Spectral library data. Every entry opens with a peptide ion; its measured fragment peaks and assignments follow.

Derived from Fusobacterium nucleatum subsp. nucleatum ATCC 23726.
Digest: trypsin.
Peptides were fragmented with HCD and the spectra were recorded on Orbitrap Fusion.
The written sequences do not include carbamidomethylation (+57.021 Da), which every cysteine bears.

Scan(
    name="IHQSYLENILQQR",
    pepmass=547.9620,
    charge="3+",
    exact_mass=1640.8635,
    moz=np.array([136.076,143.118,147.113,159.092,173.448,173.458,175.119,185.165,187.071,187.108,197.129,199.181,200.139,201.124,207.113,215.139,225.124,226.082,226.119,227.176,235.108,243.134,244.093,244.108,244.130,244.166,251.151,260.197,261.156,266.125,267.150,283.145,286.152,303.178,379.209,396.200,414.211,417.222,431.237,442.240,466.241,489.242,541.311,544.321,554.281,601.312,606.328,607.332,611.294,629.305,636.311,657.405,667.389,742.389,771.448,781.412,783.381,870.411,871.427,882.458,883.461,900.491,983.495,985.474]),
    ab=np.array([53,8,29,15,16,12,23,7,9,12,15,83,8,8,19,27,7,9,8,21,12,9,8,10,8,10,25,9,17,8,18,7,11,13,20,7,9,6,50,11,13,25,8,100,7,11,7,10,18,24,33,16,7,20,29,9,13,83,21,14,17,8,8,16]),
    ion=["immonium Y","","","","","","y1","","","","","","","","","internal-LE-CO","internal-LE-H2O","internal-EN-H2O","","","","internal-LE","internal-EN","","","","b2","","","internal-HQ","","","y2-NH3","y2","b3","","y3-NH3","","y3","y7-NH3++","b4","","","y4","","a5","b10++","","b5-H2O","b5","","y5","","b6","y6","","","","b7","","y7-NH3","y7","","b8"]
)
Confidence: near certain

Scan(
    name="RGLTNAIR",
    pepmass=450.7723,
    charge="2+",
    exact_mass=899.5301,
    moz=np.array([102.055,110.071,112.087,115.087,116.071,120.081,129.102,130.086,136.076,143.118,147.113,149.158,149.164,149.170,149.177,149.183,155.082,157.109,158.093,171.113,173.452,175.119,183.113,184.072,186.124,197.104,197.129,199.181,201.124,215.140,218.150,227.176,229.093,244.093,246.181,248.161,262.140,271.177,280.129,315.203,332.230,442.259,445.314,475.262,527.294,542.305,546.298,561.298,568.320,574.325,585.347,596.315,613.342,642.321,651.328,660.331,674.383,675.341,698.430,726.426,744.436,773.433,788.425,841.485]),
    ab=np.array([10,23,11,9,7,19,100,35,36,7,46,7,6,14,12,8,8,10,15,7,14,69,7,7,14,11,7,30,23,7,16,8,9,12,7,9,10,10,6,7,8,59,8,7,10,25,26,7,8,14,29,14,44,7,16,10,17,45,22,13,24,7,42,7]),
    ion=["","","immonium R-NH3","","","","","","","","","","","","","","","y1-H2O","y1-NH3","","","y1","","","","b2-NH3","","","","","","","","","","","","y2-NH3","","","","p-NH3++","","","","b5","","","","","a6","b6-NH3","b6","","","","","","a7","b7","y7","","",""]
)
Confidence: near certain

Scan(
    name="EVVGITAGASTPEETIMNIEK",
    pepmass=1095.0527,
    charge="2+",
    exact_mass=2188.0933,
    moz=np.array([171.113,173.455,175.119,183.113,187.144,199.181,200.103,200.140,201.124,211.108,215.139,227.103,228.135,229.119,242.186,243.135,254.150,258.145,260.197,272.161,276.156,282.182,284.161,286.140,300.156,310.177,311.174,328.188,353.219,356.146,357.178,359.177,367.198,371.230,383.193,385.209,389.241,399.225,439.184,457.194,470.299,471.261,499.292,503.284,539.283,552.268,570.278,581.331,634.324,652.367,701.320,747.409,815.365,848.456,928.447,977.499,1085.542,1186.570,1203.594,1304.648,1391.675,1519.732,1590.770,1691.814]),
    ab=np.array([18,81,37,21,12,13,13,13,75,14,33,13,26,58,13,15,27,28,17,26,18,14,24,40,26,49,12,19,22,32,35,13,47,22,18,65,13,27,32,30,24,13,13,43,20,21,20,14,70,13,18,25,15,26,18,18,13,18,100,26,37,40,21,28]),
    ion=["internal-GI","","","","internal-IT-CO","","internal-AGA","internal-NI-CO","a2","b2-H2O","internal-IT","internal-PE","internal-NI","b2","","internal-IE","internal-GIT-H2O","y2-H2O","","internal-GIT","y2","","","internal-STP","","b3-H2O","","b3","","internal-PEE","internal-NIE","internal-IMN","b4-H2O","y3-H2O","","b4","y3","","","internal-TPEE","","","","y4","","","internal-PEETI","b6-H2O","y5","b7-H2O","internal-PEETIM","y6","","y7","","y8","","y10-NH3","y10","y11","y12","y14","y15","y16"]
)
Confidence: near certain

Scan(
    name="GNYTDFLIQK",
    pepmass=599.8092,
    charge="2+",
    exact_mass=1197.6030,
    moz=np.array([120.081,127.050,129.102,130.086,136.076,147.113,155.045,172.072,173.447,173.456,185.165,192.102,199.181,201.124,204.135,216.098,227.176,231.113,233.093,233.165,235.108,237.124,239.151,240.135,242.151,242.187,249.160,250.119,257.162,258.145,260.198,261.160,263.103,275.172,290.114,295.239,316.202,318.109,335.137,340.260,346.141,362.136,364.151,373.151,373.282,376.188,388.256,391.162,401.146,402.246,419.157,425.350,449.241,453.345,477.236,486.366,501.341,516.174,552.243,590.320,648.410,663.242,763.436,864.484]),
    ab=np.array([8,7,18,9,31,29,6,11,2,6,2,2,31,1,3,1,100,4,2,2,2,4,2,2,4,7,2,2,7,11,56,3,5,9,8,7,1,2,1,70,2,1,8,2,30,7,8,3,4,2,2,5,2,4,7,7,4,1,1,2,5,1,7,8]),
    ion=["immonium F","","y1-H2O","y1-NH3","immonium Y","y1","b2-NH3","b2","","","","","","","","","","","","","","","","","","","","","y2-H2O","y2-NH3","","","","y2","","","","b3-NH3","b3","","internal-TDF-H2O","","internal-TDF","","","internal-DFL","y3","","","","b4-NH3","","","","internal-TDFL","","y4","","","","y5","","y6","y7"]
)
Confidence: near certain

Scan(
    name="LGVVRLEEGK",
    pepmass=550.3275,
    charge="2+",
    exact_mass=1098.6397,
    moz=np.array([110.071,120.081,129.102,130.065,130.086,143.118,147.113,158.093,171.113,175.087,175.119,186.124,187.145,199.181,204.135,209.140,212.103,215.139,217.098,234.124,237.135,243.135,245.093,261.157,262.119,270.182,294.182,299.136,315.167,317.219,333.178,358.210,360.200,457.216,474.243,493.787,525.352,555.363,593.306,616.343,621.312,718.329,729.428,731.407,735.356,739.485,767.480,775.412,783.439,830.476,836.404,840.460,858.471,868.527,896.523,925.549,929.544,953.543,968.555,969.542,971.555,973.497,986.566,993.456]),
    ab=np.array([30,100,86,20,32,9,50,10,17,22,36,16,26,10,68,23,10,52,30,96,16,25,18,11,28,10,10,9,21,10,11,25,11,10,29,33,16,11,15,17,37,14,14,14,57,17,39,12,17,30,87,11,33,31,46,9,17,26,16,10,18,19,65,25]),
    ion=["","","y1-H2O","","y1-NH3","a2","y1","","b2","","","y2-H2O","","","y2","","","","","","","","","","","b3","","","y3-H2O","","y3","","","","","y9++","b5","","","","","","","y6","","a7","b7","","","y7","","","","a8","b8","a9","y8","b9","y9-H2O","y9-NH3","","","y9",""]
)
Confidence: near certain